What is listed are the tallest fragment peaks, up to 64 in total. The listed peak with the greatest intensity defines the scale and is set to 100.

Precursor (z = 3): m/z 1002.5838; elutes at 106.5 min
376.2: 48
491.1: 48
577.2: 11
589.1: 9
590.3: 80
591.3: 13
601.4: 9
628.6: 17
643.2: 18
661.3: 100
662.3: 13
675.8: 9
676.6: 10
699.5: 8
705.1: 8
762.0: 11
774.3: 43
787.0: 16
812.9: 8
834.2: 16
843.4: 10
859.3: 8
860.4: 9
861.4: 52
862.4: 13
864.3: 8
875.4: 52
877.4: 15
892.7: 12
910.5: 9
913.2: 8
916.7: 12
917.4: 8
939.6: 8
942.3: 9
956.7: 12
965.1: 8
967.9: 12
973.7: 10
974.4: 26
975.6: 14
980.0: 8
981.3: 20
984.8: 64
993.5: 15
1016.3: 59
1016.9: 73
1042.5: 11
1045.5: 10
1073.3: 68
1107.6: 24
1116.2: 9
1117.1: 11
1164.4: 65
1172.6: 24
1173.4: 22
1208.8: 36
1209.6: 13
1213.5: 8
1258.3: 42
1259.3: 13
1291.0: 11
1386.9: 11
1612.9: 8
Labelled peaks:
376.2 y1
491.1 y2
590.3 y3
661.3 y4
774.3 y5
861.4 y6
974.4 y7
1045.5 y8
577.2 b3
875.4 b6
1172.6 b9
787.0 b13++
860.4 b14++
981.3 b16++
1016.9 b17++
1073.3 b18++
1117.1 b19++
1208.8 b21++
1258.3 b22++
643.2 y4-H2O
843.4 y6-H2O
1107.6 b19-H2O++
1164.4 b20-H2O++
591.3 y3 M+1
662.3 y4 M+1
862.4 y6 M+1
975.6 y7 M+1
Top hit: (tmt)-ALYVQAPTVTIEGFLQALSLAVDK(tmt), confident
Calculated monoisotopic mass: 3004.7255 Da
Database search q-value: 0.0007
From protein: Pachytene checkpoint protein 2 homolog (TRIP13, Q15645)
Protein positions: 397-420
Taxon: Homo sapiens
Termini: one end was not made by the enzyme
Order not shown by the fragments: A1-Y3, V4-A6, P7-V9, T10-G13, L15-Q16

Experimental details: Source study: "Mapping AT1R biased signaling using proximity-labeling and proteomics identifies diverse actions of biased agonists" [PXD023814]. The sample was obtained from Homo sapiens. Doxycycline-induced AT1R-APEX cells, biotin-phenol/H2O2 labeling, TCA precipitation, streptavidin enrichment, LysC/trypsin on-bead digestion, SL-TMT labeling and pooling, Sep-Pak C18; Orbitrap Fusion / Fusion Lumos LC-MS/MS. Recorded for this sample: material: cells (streptavidin-enriched proximity-labeled proteins); genotype: doxycycline-inducible AT1R-APEX overexpression; extract: biotin-streptavidin enrichment; method: TMT multiplexed labeling, Orbitrap. Peptides were produced with trypsin as the protease. Spectra were acquired by CID fragmentation. Expect fragment mass errors of up to 0.5 m/z.